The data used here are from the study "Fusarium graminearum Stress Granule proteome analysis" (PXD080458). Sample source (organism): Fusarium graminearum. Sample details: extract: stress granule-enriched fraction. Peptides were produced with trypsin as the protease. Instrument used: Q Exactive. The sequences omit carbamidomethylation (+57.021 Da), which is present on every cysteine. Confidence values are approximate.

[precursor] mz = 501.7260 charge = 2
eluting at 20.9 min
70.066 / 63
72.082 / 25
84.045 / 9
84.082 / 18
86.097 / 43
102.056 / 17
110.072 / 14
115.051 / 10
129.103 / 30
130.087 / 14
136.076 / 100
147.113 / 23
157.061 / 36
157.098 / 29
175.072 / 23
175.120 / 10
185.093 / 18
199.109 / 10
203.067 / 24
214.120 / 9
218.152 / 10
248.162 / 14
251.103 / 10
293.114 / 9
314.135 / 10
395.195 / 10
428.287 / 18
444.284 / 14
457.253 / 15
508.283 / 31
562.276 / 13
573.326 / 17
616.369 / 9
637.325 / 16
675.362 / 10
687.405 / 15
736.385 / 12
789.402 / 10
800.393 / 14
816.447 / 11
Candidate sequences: {"SDYELM(ox)TK": "99%"}
Modifications: oxidation on M6
Precursor error: -0.1 ppm
Bond coverage: 6 of 7
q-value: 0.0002
Species: Gibberella zeae
Observed mass: 1001.437 Da
Stretches of unproven order: S1-D2
Ion assignments:
70.066 / 63 = ?
72.082 / 25 = ?
84.045 / 9 = imm. E-H2O
84.082 / 18 = imm. K-NH3
86.097 / 43 = imm. L/I
102.056 / 17 = imm. E
110.072 / 14 = ?
115.051 / 10 = ?
129.103 / 30 = y1-H2O
130.087 / 14 = y1-NH3
136.076 / 100 = imm. Y
147.113 / 23 = y1
157.061 / 36 = ?
157.098 / 29 = ?
175.072 / 23 = a2
175.120 / 10 = ?
185.093 / 18 = ?
199.109 / 10 = ?
203.067 / 24 = b2
214.120 / 9 = ?
218.152 / 10 = ?
248.162 / 14 = y2
251.103 / 10 = ?
293.114 / 9 = ?
314.135 / 10 = ?
395.195 / 10 = y3
428.287 / 18 = ?
444.284 / 14 = y4-CH4SO
457.253 / 15 = ?
508.283 / 31 = y4
562.276 / 13 = ?
573.326 / 17 = y5-CH4SO
616.369 / 9 = ?
637.325 / 16 = y5
675.362 / 10 = ?
687.405 / 15 = ?
736.385 / 12 = ?
789.402 / 10 = ?
800.393 / 14 = y6
816.447 / 11 = ?